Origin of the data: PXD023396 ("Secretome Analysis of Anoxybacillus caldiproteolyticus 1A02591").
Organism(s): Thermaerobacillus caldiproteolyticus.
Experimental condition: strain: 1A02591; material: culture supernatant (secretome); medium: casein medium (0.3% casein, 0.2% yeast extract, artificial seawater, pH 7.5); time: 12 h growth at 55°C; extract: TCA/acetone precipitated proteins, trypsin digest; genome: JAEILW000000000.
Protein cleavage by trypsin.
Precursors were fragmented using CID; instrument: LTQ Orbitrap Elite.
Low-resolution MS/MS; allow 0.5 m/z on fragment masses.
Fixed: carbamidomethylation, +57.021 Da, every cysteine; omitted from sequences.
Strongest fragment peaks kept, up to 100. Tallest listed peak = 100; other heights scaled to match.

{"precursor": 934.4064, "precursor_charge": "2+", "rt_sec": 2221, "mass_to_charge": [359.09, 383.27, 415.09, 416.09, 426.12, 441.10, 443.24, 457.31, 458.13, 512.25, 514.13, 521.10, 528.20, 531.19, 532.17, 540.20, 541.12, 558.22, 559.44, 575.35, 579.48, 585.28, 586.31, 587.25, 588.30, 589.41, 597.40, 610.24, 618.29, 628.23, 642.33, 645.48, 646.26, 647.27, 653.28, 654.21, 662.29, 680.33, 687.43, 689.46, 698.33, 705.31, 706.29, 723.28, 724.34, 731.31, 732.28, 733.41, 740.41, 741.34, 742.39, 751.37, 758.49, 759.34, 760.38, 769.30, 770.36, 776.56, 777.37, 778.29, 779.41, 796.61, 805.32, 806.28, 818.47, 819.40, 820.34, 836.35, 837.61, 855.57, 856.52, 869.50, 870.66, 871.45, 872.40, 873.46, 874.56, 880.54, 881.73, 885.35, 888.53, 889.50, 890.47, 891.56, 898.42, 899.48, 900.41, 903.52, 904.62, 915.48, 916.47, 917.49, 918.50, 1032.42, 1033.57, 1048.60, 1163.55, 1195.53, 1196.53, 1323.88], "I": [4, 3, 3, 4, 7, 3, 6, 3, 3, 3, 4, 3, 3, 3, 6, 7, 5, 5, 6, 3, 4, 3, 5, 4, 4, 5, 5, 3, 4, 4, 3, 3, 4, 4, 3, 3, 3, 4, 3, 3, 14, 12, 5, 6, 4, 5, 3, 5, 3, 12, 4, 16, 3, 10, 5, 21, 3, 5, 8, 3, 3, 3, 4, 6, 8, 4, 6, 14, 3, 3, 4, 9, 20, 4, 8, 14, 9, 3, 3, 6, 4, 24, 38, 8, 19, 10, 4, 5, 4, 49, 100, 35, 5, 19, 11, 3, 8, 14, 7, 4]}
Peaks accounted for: 416.09 (b4); 528.20 (b5-17); 618.29 (y5); 705.31 (y6); 706.29 (y6+i); 820.34 (y7); 836.35 (b7); 915.48 (b8-18); 916.47 (b8-17); 917.49 (b8-17+i); 1032.42 (y9); 1033.57 (y9+i); 1048.60 (b9); 1163.55 (b10); 1195.53 (y10); 1196.53 (y10+i)
Best match: SNDVEKYPDDSPENMK
Certainty: 0.99
PTMs: none
Monoisotopic mass: 1866.7942 Da
Explained intensity: 36%
Bond coverage: 6 of 15
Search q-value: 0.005
Protein match: Peroxiredoxin (HNR31_002113, A0A7V9Z7E9)
Position in protein: 78-93
Species: Thermaerobacillus caldiproteolyticus
Cleavage: one end was not made by the enzyme
Residues whose order the peaks leave open: S1-V4, E5-K6, P8-D9, P12-K16